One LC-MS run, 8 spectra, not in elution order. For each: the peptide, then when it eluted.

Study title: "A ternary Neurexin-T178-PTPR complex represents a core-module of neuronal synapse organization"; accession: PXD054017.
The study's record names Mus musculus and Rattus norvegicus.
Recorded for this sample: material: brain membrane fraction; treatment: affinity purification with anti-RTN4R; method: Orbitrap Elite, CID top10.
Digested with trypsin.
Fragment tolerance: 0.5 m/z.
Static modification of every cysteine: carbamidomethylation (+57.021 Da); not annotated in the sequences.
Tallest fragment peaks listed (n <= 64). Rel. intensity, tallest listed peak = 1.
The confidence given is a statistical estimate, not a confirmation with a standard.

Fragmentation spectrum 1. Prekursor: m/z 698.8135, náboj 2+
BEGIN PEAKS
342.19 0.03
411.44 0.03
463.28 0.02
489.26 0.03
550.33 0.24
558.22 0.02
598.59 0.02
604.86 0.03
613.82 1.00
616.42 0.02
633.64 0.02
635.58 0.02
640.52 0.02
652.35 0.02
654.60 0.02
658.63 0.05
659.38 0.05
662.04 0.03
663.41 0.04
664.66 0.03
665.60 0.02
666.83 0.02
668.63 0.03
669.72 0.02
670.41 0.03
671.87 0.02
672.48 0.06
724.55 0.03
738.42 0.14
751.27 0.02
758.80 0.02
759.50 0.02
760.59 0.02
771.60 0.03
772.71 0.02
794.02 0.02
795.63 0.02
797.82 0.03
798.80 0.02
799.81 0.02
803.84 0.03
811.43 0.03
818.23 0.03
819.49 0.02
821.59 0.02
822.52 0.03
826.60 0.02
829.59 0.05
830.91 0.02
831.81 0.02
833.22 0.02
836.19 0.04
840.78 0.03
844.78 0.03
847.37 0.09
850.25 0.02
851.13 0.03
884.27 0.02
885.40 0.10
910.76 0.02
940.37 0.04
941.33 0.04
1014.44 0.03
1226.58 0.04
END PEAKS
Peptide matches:
1) GLPDEFGMPYDR	99%
Matched peaks:
BEGIN PEAKS
342.19 0.03 [n/a]
411.44 0.03 [n/a]
463.28 0.02 [n/a]
489.26 0.03 [n/a]
550.33 0.24 [y(4)]
558.22 0.02 [n/a]
598.59 0.02 [n/a]
604.86 0.03 [n/a]
613.82 1.00 [y(10)++]
616.42 0.02 [n/a]
633.64 0.02 [n/a]
635.58 0.02 [n/a]
640.52 0.02 [n/a]
652.35 0.02 [n/a]
654.60 0.02 [n/a]
658.63 0.05 [n/a]
659.38 0.05 [b(6)]
662.04 0.03 [n/a]
663.41 0.04 [y(5)-H2O]
664.66 0.03 [n/a]
665.60 0.02 [n/a]
666.83 0.02 [n/a]
668.63 0.03 [n/a]
669.72 0.02 [n/a]
670.41 0.03 [y(11)++]
671.87 0.02 [n/a]
672.48 0.06 [n/a]
724.55 0.03 [n/a]
738.42 0.14 [y(6)]
751.27 0.02 [n/a]
758.80 0.02 [n/a]
759.50 0.02 [n/a]
760.59 0.02 [n/a]
771.60 0.03 [n/a]
772.71 0.02 [n/a]
794.02 0.02 [n/a]
795.63 0.02 [n/a]
797.82 0.03 [n/a]
798.80 0.02 [n/a]
799.81 0.02 [n/a]
803.84 0.03 [n/a]
811.43 0.03 [n/a]
818.23 0.03 [n/a]
819.49 0.02 [n/a]
821.59 0.02 [n/a]
822.52 0.03 [n/a]
826.60 0.02 [n/a]
829.59 0.05 [n/a]
830.91 0.02 [n/a]
831.81 0.02 [n/a]
833.22 0.02 [n/a]
836.19 0.04 [n/a]
840.78 0.03 [n/a]
844.78 0.03 [n/a]
847.37 0.09 [b(8)]
850.25 0.02 [n/a]
851.13 0.03 [n/a]
884.27 0.02 [n/a]
885.40 0.10 [y(7)]
910.76 0.02 [n/a]
940.37 0.04 [n/a]
941.33 0.04 [n/a]
1014.44 0.03 [y(8)]
1226.58 0.04 [y(10)]
END PEAKS
Elution time: 56.4 minutes

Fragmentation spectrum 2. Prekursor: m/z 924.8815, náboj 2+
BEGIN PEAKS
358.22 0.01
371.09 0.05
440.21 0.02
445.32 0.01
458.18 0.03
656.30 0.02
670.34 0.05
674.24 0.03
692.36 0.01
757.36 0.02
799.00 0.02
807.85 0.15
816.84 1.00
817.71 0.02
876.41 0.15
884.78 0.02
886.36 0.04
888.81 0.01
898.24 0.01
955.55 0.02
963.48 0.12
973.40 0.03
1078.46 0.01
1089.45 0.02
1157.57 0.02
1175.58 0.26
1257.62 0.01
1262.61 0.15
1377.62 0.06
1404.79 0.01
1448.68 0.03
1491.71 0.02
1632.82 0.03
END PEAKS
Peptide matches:
1) SEPSADSPDSPSSCSPNK	99%
Matched peaks:
BEGIN PEAKS
358.22 0.01 [y(3)]
371.09 0.05 [n/a]
440.21 0.02 [n/a]
445.32 0.01 [y(4)]
458.18 0.03 [n/a]
656.30 0.02 [b(7)-H2O]
670.34 0.05 [n/a]
674.24 0.03 [b(7)]
692.36 0.01 [y(6)]
757.36 0.02 [n/a]
799.00 0.02 [n/a]
807.85 0.15 [y(16)-H2O++]
816.84 1.00 [y(16)++]
817.71 0.02 [n/a]
876.41 0.15 [y(8)]
884.78 0.02 [n/a]
886.36 0.04 [b(9)]
888.81 0.01 [n/a]
898.24 0.01 [n/a]
955.55 0.02 [n/a]
963.48 0.12 [y(9)]
973.40 0.03 [b(10)]
1078.46 0.01 [n/a]
1089.45 0.02 [n/a]
1157.57 0.02 [n/a]
1175.58 0.26 [y(11)]
1257.62 0.01 [n/a]
1262.61 0.15 [y(12)]
1377.62 0.06 [y(13)]
1404.79 0.01 [n/a]
1448.68 0.03 [y(14)]
1491.71 0.02 [b(15)]
1632.82 0.03 [y(16)]
END PEAKS
Elution time: 21.9 minutes

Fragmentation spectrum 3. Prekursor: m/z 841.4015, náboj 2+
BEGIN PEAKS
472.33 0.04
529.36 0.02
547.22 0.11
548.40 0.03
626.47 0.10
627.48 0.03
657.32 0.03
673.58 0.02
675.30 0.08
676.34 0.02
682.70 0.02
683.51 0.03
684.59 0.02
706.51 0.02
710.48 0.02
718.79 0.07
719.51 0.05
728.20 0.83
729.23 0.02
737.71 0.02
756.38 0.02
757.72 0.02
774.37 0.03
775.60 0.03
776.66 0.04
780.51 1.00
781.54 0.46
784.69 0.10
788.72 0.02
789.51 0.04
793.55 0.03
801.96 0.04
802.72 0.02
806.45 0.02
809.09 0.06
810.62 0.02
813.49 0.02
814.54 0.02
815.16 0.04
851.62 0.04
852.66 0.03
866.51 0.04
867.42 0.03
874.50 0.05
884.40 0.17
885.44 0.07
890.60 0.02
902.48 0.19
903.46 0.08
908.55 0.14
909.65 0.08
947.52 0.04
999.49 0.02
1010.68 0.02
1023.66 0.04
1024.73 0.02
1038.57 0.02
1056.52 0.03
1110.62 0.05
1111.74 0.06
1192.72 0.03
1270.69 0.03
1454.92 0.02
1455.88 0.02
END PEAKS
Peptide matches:
1) GGLPSCSDGAPGPGPSLR	99%
Matched peaks:
BEGIN PEAKS
472.33 0.04 [y(4)]
529.36 0.02 [y(5)]
547.22 0.11 [n/a]
548.40 0.03 [n/a]
626.47 0.10 [y(6)]
627.48 0.03 [y(6) isotope]
657.32 0.03 [n/a]
673.58 0.02 [n/a]
675.30 0.08 [n/a]
676.34 0.02 [n/a]
682.70 0.02 [n/a]
683.51 0.03 [y(7)]
684.59 0.02 [n/a]
706.51 0.02 [n/a]
710.48 0.02 [n/a]
718.79 0.07 [n/a]
719.51 0.05 [n/a]
728.20 0.83 [y(15)++]
729.23 0.02 [n/a]
737.71 0.02 [n/a]
756.38 0.02 [b(8)-H2O]
757.72 0.02 [n/a]
774.37 0.03 [b(8)]
775.60 0.03 [n/a]
776.66 0.04 [n/a]
780.51 1.00 [y(8)]
781.54 0.46 [y(8) isotope]
784.69 0.10 [y(16)++]
788.72 0.02 [n/a]
789.51 0.04 [n/a]
793.55 0.03 [n/a]
801.96 0.04 [n/a]
802.72 0.02 [n/a]
806.45 0.02 [n/a]
809.09 0.06 [n/a]
810.62 0.02 [n/a]
813.49 0.02 [n/a]
814.54 0.02 [n/a]
815.16 0.04 [n/a]
851.62 0.04 [y(9)]
852.66 0.03 [n/a]
866.51 0.04 [n/a]
867.42 0.03 [n/a]
874.50 0.05 [a(10)]
884.40 0.17 [b(10)-H2O]
885.44 0.07 [n/a]
890.60 0.02 [n/a]
902.48 0.19 [b(10)]
903.46 0.08 [b(10) isotope]
908.55 0.14 [y(10)]
909.65 0.08 [y(10) isotope]
947.52 0.04 [n/a]
999.49 0.02 [b(11)]
1010.68 0.02 [n/a]
1023.66 0.04 [y(11)]
1024.73 0.02 [y(11) isotope]
1038.57 0.02 [b(12)-H2O]
1056.52 0.03 [b(12)]
1110.62 0.05 [y(12)]
1111.74 0.06 [n/a]
1192.72 0.03 [n/a]
1270.69 0.03 [y(13)]
1454.92 0.02 [n/a]
1455.88 0.02 [n/a]
END PEAKS
Elution time: 40.0 minutes

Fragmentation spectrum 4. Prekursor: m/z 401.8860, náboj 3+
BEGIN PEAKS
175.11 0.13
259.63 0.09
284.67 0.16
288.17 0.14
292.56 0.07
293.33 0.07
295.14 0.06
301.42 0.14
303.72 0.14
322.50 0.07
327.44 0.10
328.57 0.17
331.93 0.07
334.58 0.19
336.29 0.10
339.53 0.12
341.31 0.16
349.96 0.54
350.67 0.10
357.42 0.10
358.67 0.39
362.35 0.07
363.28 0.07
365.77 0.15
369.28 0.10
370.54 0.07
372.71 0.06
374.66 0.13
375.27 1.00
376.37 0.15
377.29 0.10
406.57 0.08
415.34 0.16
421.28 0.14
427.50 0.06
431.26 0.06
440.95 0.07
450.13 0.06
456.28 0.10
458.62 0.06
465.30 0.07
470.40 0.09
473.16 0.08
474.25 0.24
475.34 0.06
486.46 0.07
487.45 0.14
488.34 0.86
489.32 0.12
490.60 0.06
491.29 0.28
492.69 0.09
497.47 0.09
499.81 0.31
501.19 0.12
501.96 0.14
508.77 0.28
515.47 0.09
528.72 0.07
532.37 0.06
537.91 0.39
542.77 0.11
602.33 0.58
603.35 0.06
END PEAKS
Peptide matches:
1) SDRDKNLSLR	99%
Matched peaks:
BEGIN PEAKS
175.11 0.13 [y(1)]
259.63 0.09 [n/a]
284.67 0.16 [n/a]
288.17 0.14 [y(2)]
292.56 0.07 [n/a]
293.33 0.07 [n/a]
295.14 0.06 [n/a]
301.42 0.14 [n/a]
303.72 0.14 [n/a]
322.50 0.07 [n/a]
327.44 0.10 [n/a]
328.57 0.17 [n/a]
331.93 0.07 [n/a]
334.58 0.19 [n/a]
336.29 0.10 [n/a]
339.53 0.12 [n/a]
341.31 0.16 [n/a]
349.96 0.54 [n/a]
350.67 0.10 [n/a]
357.42 0.10 [n/a]
358.67 0.39 [b(6)++]
362.35 0.07 [n/a]
363.28 0.07 [n/a]
365.77 0.15 [y(6)++]
369.28 0.10 [n/a]
370.54 0.07 [n/a]
372.71 0.06 [n/a]
374.66 0.13 [n/a]
375.27 1.00 [y(3)]
376.37 0.15 [y(3) isotope]
377.29 0.10 [n/a]
406.57 0.08 [n/a]
415.34 0.16 [b(7)++]
421.28 0.14 [n/a]
427.50 0.06 [n/a]
431.26 0.06 [n/a]
440.95 0.07 [n/a]
450.13 0.06 [n/a]
456.28 0.10 [n/a]
458.62 0.06 [n/a]
465.30 0.07 [n/a]
470.40 0.09 [n/a]
473.16 0.08 [n/a]
474.25 0.24 [b(4)]
475.34 0.06 [b(4) isotope]
486.46 0.07 [n/a]
487.45 0.14 [n/a]
488.34 0.86 [y(4)]
489.32 0.12 [y(4) isotope]
490.60 0.06 [n/a]
491.29 0.28 [n/a]
492.69 0.09 [n/a]
497.47 0.09 [n/a]
499.81 0.31 [n/a]
501.19 0.12 [n/a]
501.96 0.14 [n/a]
508.77 0.28 [n/a]
515.47 0.09 [b(9)++]
528.72 0.07 [n/a]
532.37 0.06 [n/a]
537.91 0.39 [n/a]
542.77 0.11 [n/a]
602.33 0.58 [y(5) or b(5)]
603.35 0.06 [n/a]
END PEAKS
Elution time: 20.2 minutes

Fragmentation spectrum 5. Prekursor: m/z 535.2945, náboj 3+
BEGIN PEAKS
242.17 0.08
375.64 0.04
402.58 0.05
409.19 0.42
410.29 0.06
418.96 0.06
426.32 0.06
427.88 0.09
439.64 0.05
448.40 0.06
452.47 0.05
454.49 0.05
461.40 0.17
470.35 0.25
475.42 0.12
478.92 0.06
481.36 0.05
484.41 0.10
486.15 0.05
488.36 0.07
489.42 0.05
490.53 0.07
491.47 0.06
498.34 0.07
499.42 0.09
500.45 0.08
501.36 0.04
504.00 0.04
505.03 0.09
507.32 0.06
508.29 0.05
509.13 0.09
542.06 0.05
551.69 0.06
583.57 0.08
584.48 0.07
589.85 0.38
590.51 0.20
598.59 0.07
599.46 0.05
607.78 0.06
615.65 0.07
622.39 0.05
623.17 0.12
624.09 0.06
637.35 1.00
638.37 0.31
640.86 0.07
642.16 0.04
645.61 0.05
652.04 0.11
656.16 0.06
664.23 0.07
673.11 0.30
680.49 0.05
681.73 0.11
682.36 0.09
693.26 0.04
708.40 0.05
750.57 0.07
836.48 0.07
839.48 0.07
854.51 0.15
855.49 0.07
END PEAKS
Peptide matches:
1) LKPIDADTIDIYAR	99%
Matched peaks:
BEGIN PEAKS
242.17 0.08 [b(2)]
375.64 0.04 [n/a]
402.58 0.05 [n/a]
409.19 0.42 [y(3)]
410.29 0.06 [y(3) isotope]
418.96 0.06 [n/a]
426.32 0.06 [y(7)++]
427.88 0.09 [b(8)++]
439.64 0.05 [n/a]
448.40 0.06 [n/a]
452.47 0.05 [n/a]
454.49 0.05 [n/a]
461.40 0.17 [n/a]
470.35 0.25 [n/a]
475.42 0.12 [b(9)-H2O++ or y(8)-NH3++]
478.92 0.06 [n/a]
481.36 0.05 [n/a]
484.41 0.10 [b(9)++]
486.15 0.05 [n/a]
488.36 0.07 [n/a]
489.42 0.05 [n/a]
490.53 0.07 [n/a]
491.47 0.06 [n/a]
498.34 0.07 [n/a]
499.42 0.09 [n/a]
500.45 0.08 [n/a]
501.36 0.04 [n/a]
504.00 0.04 [n/a]
505.03 0.09 [n/a]
507.32 0.06 [n/a]
508.29 0.05 [n/a]
509.13 0.09 [n/a]
542.06 0.05 [n/a]
551.69 0.06 [n/a]
583.57 0.08 [n/a]
584.48 0.07 [n/a]
589.85 0.38 [n/a]
590.51 0.20 [n/a]
598.59 0.07 [n/a]
599.46 0.05 [n/a]
607.78 0.06 [n/a]
615.65 0.07 [n/a]
622.39 0.05 [n/a]
623.17 0.12 [n/a]
624.09 0.06 [n/a]
637.35 1.00 [y(5)]
638.37 0.31 [n/a]
640.86 0.07 [n/a]
642.16 0.04 [n/a]
645.61 0.05 [n/a]
652.04 0.11 [n/a]
656.16 0.06 [n/a]
664.23 0.07 [n/a]
673.11 0.30 [n/a]
680.49 0.05 [n/a]
681.73 0.11 [y(12)++]
682.36 0.09 [n/a]
693.26 0.04 [n/a]
708.40 0.05 [n/a]
750.57 0.07 [n/a]
836.48 0.07 [b(8)-H2O]
839.48 0.07 [n/a]
854.51 0.15 [b(8)]
855.49 0.07 [b(8) isotope]
END PEAKS
Elution time: 53.1 minutes

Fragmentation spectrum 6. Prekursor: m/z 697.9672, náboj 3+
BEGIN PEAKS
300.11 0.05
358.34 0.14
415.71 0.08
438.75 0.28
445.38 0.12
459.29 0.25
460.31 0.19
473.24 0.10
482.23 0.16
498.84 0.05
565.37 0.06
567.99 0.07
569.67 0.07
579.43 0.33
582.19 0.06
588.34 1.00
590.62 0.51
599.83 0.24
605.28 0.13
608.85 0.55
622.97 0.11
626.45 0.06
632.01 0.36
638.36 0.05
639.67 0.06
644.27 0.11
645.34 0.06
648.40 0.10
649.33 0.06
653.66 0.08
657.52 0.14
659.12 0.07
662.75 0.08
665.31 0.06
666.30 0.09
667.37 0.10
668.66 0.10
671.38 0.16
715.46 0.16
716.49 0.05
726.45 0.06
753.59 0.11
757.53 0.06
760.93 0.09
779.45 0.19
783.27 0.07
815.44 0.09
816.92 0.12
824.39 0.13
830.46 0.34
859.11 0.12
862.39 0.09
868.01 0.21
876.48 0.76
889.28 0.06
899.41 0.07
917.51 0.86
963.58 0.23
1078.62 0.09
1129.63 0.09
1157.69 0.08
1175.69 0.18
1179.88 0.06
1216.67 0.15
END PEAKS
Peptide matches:
1) SRSEPSADSPDSPSSCSPNK	99%
Matched peaks:
BEGIN PEAKS
300.11 0.05 [n/a]
358.34 0.14 [y(3)]
415.71 0.08 [b(8)++]
438.75 0.28 [n/a]
445.38 0.12 [y(4)]
459.29 0.25 [b(9)++]
460.31 0.19 [n/a]
473.24 0.10 [n/a]
482.23 0.16 [n/a]
498.84 0.05 [b(10)-H2O++]
565.37 0.06 [b(11)++]
567.99 0.07 [n/a]
569.67 0.07 [n/a]
579.43 0.33 [y(11)-H2O++]
582.19 0.06 [n/a]
588.34 1.00 [y(11)++]
590.62 0.51 [n/a]
599.83 0.24 [b(12)-H2O++]
605.28 0.13 [y(5)]
608.85 0.55 [b(12)++]
622.97 0.11 [y(12)-H2O++]
626.45 0.06 [b(6)-H2O]
632.01 0.36 [y(12)++]
638.36 0.05 [n/a]
639.67 0.06 [n/a]
644.27 0.11 [b(6)]
645.34 0.06 [n/a]
648.40 0.10 [b(13)-H2O++]
649.33 0.06 [n/a]
653.66 0.08 [n/a]
657.52 0.14 [b(13)++]
659.12 0.07 [n/a]
662.75 0.08 [n/a]
665.31 0.06 [n/a]
666.30 0.09 [n/a]
667.37 0.10 [n/a]
668.66 0.10 [n/a]
671.38 0.16 [n/a]
715.46 0.16 [b(7)]
716.49 0.05 [b(7) isotope]
726.45 0.06 [n/a]
753.59 0.11 [n/a]
757.53 0.06 [n/a]
760.93 0.09 [n/a]
779.45 0.19 [y(7)]
783.27 0.07 [n/a]
815.44 0.09 [b(16)-H2O++]
816.92 0.12 [y(16)++]
824.39 0.13 [b(16)++]
830.46 0.34 [b(8)]
859.11 0.12 [b(17)-H2O++]
862.39 0.09 [n/a]
868.01 0.21 [b(17)++]
876.48 0.76 [y(8)]
889.28 0.06 [n/a]
899.41 0.07 [b(9)-H2O]
917.51 0.86 [b(9)]
963.58 0.23 [y(9)]
1078.62 0.09 [y(10)]
1129.63 0.09 [b(11)]
1157.69 0.08 [n/a]
1175.69 0.18 [y(11)]
1179.88 0.06 [n/a]
1216.67 0.15 [b(12)]
END PEAKS
Elution time: 20.0 minutes

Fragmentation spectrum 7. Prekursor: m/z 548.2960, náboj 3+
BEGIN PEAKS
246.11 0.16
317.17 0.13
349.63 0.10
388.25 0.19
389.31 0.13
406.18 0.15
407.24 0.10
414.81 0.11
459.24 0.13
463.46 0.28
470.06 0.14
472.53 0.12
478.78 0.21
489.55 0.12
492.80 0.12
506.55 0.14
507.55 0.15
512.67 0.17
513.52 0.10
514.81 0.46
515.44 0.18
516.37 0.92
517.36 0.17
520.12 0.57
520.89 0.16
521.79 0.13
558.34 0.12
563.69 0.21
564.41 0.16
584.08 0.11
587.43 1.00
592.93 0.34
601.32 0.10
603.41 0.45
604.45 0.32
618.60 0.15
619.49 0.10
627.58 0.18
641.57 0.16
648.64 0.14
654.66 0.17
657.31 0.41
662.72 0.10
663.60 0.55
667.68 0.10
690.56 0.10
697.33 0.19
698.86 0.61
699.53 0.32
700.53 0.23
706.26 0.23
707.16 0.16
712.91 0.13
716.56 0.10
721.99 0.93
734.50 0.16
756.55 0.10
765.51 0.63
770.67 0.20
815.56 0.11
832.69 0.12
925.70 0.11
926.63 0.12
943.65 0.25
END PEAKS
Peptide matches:
1) LSEEVEQKIAGQVGR	99%
Matched peaks:
BEGIN PEAKS
246.11 0.16 [n/a]
317.17 0.13 [n/a]
349.63 0.10 [n/a]
388.25 0.19 [n/a]
389.31 0.13 [n/a]
406.18 0.15 [n/a]
407.24 0.10 [n/a]
414.81 0.11 [y(8)++]
459.24 0.13 [b(4) or y(4)]
463.46 0.28 [n/a]
470.06 0.14 [n/a]
472.53 0.12 [b(8)++]
478.78 0.21 [y(9)++]
489.55 0.12 [n/a]
492.80 0.12 [n/a]
506.55 0.14 [n/a]
507.55 0.15 [n/a]
512.67 0.17 [n/a]
513.52 0.10 [n/a]
514.81 0.46 [n/a]
515.44 0.18 [n/a]
516.37 0.92 [y(5)]
517.36 0.17 [y(5) isotope]
520.12 0.57 [n/a]
520.89 0.16 [n/a]
521.79 0.13 [n/a]
558.34 0.12 [b(5)]
563.69 0.21 [n/a]
564.41 0.16 [b(10)++]
584.08 0.11 [b(11)-H2O++ or y(11)-H2O++]
587.43 1.00 [y(6)]
592.93 0.34 [y(11)++ or b(11)++]
601.32 0.10 [n/a]
603.41 0.45 [n/a]
604.45 0.32 [n/a]
618.60 0.15 [n/a]
619.49 0.10 [n/a]
627.58 0.18 [n/a]
641.57 0.16 [n/a]
648.64 0.14 [n/a]
654.66 0.17 [n/a]
657.31 0.41 [y(12)++ or b(12)++]
662.72 0.10 [n/a]
663.60 0.55 [n/a]
667.68 0.10 [n/a]
690.56 0.10 [n/a]
697.33 0.19 [n/a]
698.86 0.61 [n/a]
699.53 0.32 [n/a]
700.53 0.23 [n/a]
706.26 0.23 [n/a]
707.16 0.16 [n/a]
712.91 0.13 [n/a]
716.56 0.10 [n/a]
721.99 0.93 [y(13)++]
734.50 0.16 [n/a]
756.55 0.10 [n/a]
765.51 0.63 [y(14)++]
770.67 0.20 [n/a]
815.56 0.11 [b(7)]
832.69 0.12 [n/a]
925.70 0.11 [n/a]
926.63 0.12 [n/a]
943.65 0.25 [b(8)]
END PEAKS
Elution time: 43.2 minutes

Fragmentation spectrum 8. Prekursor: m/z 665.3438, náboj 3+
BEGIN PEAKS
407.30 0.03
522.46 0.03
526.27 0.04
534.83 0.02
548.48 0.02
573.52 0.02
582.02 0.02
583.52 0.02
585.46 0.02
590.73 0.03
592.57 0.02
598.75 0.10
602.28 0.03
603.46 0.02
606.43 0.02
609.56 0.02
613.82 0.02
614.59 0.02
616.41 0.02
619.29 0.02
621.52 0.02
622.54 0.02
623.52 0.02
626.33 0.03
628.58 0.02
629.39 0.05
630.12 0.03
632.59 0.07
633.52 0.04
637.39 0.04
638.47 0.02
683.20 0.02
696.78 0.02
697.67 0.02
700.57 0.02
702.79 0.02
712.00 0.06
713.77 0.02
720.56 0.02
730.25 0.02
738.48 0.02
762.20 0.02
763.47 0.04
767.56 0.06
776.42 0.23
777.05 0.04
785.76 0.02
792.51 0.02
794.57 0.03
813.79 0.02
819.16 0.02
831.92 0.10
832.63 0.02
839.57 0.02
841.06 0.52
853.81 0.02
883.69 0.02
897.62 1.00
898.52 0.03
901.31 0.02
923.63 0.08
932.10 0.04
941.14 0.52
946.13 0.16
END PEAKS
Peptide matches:
1) LSIEEELEKCIQDFLK	99%
Matched peaks:
BEGIN PEAKS
407.30 0.03 [y(3)]
522.46 0.03 [y(4)]
526.27 0.04 [n/a]
534.83 0.02 [n/a]
548.48 0.02 [n/a]
573.52 0.02 [n/a]
582.02 0.02 [n/a]
583.52 0.02 [n/a]
585.46 0.02 [n/a]
590.73 0.03 [n/a]
592.57 0.02 [n/a]
598.75 0.10 [y(14)+++]
602.28 0.03 [n/a]
603.46 0.02 [n/a]
606.43 0.02 [n/a]
609.56 0.02 [n/a]
613.82 0.02 [n/a]
614.59 0.02 [n/a]
616.41 0.02 [n/a]
619.29 0.02 [n/a]
621.52 0.02 [n/a]
622.54 0.02 [n/a]
623.52 0.02 [n/a]
626.33 0.03 [n/a]
628.58 0.02 [n/a]
629.39 0.05 [n/a]
630.12 0.03 [n/a]
632.59 0.07 [n/a]
633.52 0.04 [n/a]
637.39 0.04 [n/a]
638.47 0.02 [n/a]
683.20 0.02 [n/a]
696.78 0.02 [n/a]
697.67 0.02 [n/a]
700.57 0.02 [n/a]
702.79 0.02 [n/a]
712.00 0.06 [y(11)++]
713.77 0.02 [n/a]
720.56 0.02 [n/a]
730.25 0.02 [n/a]
738.48 0.02 [n/a]
762.20 0.02 [n/a]
763.47 0.04 [y(6)]
767.56 0.06 [n/a]
776.42 0.23 [y(12)++]
777.05 0.04 [n/a]
785.76 0.02 [n/a]
792.51 0.02 [n/a]
794.57 0.03 [b(13)++]
813.79 0.02 [n/a]
819.16 0.02 [n/a]
831.92 0.10 [y(13)-H2O++]
832.63 0.02 [n/a]
839.57 0.02 [n/a]
841.06 0.52 [y(13)++]
853.81 0.02 [n/a]
883.69 0.02 [n/a]
897.62 1.00 [y(14)++]
898.52 0.03 [n/a]
901.31 0.02 [n/a]
923.63 0.08 [y(7)]
932.10 0.04 [n/a]
941.14 0.52 [y(15)++]
946.13 0.16 [n/a]
END PEAKS
Elution time: 82.7 minutes